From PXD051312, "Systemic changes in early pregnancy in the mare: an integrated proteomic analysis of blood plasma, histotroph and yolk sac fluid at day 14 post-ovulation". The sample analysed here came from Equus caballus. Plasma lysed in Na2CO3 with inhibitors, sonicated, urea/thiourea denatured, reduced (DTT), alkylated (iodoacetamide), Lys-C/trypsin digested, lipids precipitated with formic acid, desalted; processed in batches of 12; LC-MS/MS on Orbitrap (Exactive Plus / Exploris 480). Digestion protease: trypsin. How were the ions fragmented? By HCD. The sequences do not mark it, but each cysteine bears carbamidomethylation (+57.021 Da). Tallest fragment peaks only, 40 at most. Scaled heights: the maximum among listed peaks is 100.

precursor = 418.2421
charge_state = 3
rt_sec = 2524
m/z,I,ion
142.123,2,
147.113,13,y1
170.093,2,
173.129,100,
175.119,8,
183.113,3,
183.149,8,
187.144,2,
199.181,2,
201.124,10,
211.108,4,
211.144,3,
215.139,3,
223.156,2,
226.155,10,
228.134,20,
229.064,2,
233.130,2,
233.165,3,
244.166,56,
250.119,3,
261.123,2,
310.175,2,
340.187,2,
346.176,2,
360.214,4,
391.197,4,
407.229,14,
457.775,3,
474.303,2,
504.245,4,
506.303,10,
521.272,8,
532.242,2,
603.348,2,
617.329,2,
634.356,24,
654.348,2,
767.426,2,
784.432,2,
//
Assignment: RRLSVEIHDK, low, 60%
Measured neutral mass: 1251.704 Da